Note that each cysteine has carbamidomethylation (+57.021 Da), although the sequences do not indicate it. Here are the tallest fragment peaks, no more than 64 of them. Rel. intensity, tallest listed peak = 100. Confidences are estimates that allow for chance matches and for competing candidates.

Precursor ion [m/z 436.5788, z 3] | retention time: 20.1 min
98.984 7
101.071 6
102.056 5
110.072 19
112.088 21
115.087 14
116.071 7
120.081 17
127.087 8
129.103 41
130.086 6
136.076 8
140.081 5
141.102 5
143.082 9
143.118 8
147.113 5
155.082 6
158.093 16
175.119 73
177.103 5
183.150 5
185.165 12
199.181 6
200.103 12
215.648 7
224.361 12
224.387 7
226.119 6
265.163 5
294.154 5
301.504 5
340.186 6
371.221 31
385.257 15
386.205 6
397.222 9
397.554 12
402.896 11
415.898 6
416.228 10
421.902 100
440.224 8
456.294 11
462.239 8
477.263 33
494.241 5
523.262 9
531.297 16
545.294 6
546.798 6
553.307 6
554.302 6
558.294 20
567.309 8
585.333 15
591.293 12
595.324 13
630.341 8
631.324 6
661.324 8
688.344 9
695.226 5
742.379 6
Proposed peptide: TPRPDREAPLR [99%]
Modifications: none
Molecular formula: C55H94N20O17
Error: +3.0 ppm
Intensity explained: 33%
Cleavages seen: 7 of 10
What each peak is: 175.119 [y1]; 477.263 [y8^2+]; 371.221 [y6^2+]; 112.088 [imm R-NH3]; 158.093 [y1-NH3]; 385.257 [y3]; 585.333 [y5]; 595.324 [y10-NH3^2+]; 456.294 [y4]; 402.896 [y10^3+]; 462.239 [b8^2+]; 567.309 [b10^2+]; 546.798 [y9-NH3^2+]; 102.056 [imm E]

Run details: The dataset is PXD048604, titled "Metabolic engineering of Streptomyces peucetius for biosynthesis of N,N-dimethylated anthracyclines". The sample was prepared from Streptomyces peucetius subsp. caesius. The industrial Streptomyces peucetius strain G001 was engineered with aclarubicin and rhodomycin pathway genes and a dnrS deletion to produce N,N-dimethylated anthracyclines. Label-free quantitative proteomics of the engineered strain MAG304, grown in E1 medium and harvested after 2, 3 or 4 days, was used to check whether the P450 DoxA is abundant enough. Proteolytic enzyme: trypsin. Mass spectrometer Q Exactive HF, fragmentation HCD.